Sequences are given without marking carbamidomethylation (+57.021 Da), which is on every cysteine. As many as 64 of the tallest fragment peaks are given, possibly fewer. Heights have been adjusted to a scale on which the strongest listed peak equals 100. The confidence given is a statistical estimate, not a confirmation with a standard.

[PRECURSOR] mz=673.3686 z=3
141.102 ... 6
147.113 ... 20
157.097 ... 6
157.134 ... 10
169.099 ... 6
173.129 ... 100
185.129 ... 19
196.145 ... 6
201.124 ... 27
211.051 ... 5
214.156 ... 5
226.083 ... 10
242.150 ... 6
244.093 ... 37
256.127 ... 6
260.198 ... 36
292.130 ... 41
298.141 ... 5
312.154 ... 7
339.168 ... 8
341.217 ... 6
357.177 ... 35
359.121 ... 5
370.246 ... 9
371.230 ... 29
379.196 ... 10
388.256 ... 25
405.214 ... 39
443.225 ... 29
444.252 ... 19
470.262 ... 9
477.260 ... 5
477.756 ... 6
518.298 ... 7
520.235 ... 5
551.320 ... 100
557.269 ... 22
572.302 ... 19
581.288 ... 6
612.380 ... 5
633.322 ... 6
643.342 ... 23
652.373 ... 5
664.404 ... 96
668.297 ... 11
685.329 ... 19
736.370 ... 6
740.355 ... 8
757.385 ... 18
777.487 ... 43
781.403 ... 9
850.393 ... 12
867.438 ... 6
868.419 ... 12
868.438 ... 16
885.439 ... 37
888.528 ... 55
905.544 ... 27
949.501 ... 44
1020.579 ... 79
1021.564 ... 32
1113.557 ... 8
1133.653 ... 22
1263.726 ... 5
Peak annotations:
ion	m/z
y1	147.113
y2	260.198
y3	388.256
y4	551.320
y5	664.404
y6	777.487
y7	905.544
y8	1020.579
y9	1133.653
b2	201.124
b5	572.302
b6	643.342
b7	757.385
b7^2+	379.196
b8	885.439
b8^2+	443.225
b10	1113.557
y3-18	370.246
y3-17	371.230
y7-17	888.528
b7-17	740.355
b8-18	867.438
b8-17	868.419
a2	173.129
QL-28 internal	214.156
QL internal	242.150
DQ internal	244.093
YQ internal	292.130
QLD internal	357.177
LYQ internal	405.214
LDQL internal	470.262
QLLY internal	518.298
Suggested sequence: SLKDQANQLDQLLYQIK (99%)
Chemical formula: C89H148N24O29 | Mass error: -0.2 ppm | Share of listed intensity explained: 75% | Backbone bonds with an ion: 13 of 16 | Taxon: Verticillium dahliae | Measured neutral mass: 2017.084 Da

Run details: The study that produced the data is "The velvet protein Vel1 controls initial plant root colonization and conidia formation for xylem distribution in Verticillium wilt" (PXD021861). The sample was sourced from Verticillium dahliae JR2. Sample details: strain: JR2; material: mycelium; medium: potato dextrose medium; time: 72 h growth; extract: GFP-Trap affinity pull-down. Protein digestion was performed with trypsin. Spectra were acquired on Q Exactive HF. The software merged each recognised isotope cluster into one peak at charge 1.